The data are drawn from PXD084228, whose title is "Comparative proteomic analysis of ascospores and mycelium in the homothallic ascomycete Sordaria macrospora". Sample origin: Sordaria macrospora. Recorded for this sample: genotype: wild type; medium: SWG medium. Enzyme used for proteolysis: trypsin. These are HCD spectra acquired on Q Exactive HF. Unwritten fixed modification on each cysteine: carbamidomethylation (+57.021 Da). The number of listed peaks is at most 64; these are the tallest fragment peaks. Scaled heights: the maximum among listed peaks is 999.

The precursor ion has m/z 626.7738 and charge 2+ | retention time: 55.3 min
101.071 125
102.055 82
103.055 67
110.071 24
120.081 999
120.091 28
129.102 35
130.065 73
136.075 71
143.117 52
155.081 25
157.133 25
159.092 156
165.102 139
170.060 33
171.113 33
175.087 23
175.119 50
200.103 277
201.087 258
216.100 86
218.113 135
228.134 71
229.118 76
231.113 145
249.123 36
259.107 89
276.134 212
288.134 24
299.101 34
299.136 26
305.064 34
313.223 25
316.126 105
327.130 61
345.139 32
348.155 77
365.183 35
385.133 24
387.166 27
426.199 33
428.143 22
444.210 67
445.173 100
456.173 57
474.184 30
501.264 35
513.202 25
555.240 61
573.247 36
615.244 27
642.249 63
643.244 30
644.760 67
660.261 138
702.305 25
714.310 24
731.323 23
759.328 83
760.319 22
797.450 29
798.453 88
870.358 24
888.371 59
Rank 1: WEESGAVEFQA
Est. probability: 99%
Mods: none | Mass error: -6.2 ppm | Explained intensity: 63% | Measured neutral mass: 1251.533 Da | Residues whose order the peaks leave open: W1-E2, S4-A6, Q10-A11
Marked peaks: 218.113 = y(2), 365.183 = y(3), 316.126 = b(2), 445.173 = b(3), 660.261 = b(6), 759.328 = b(7), 888.371 = b(8), 200.103 = y(2)-H2O, 201.087 = y(2)-NH3, 348.155 = y(3)-NH3, 642.249 = b(6)-H2O, 870.358 = b(8)-H2O, 288.134 = a(2), 143.117 = int(AV-CO), 171.113 = int(AV), 228.134 = int(GAV), 229.118 = int(VE), 276.134 = int(FQ), 345.139 = int(ESGA), 101.071 = imm. Q, 102.055 = imm. E, 120.081 = imm. F, 159.092 = imm. W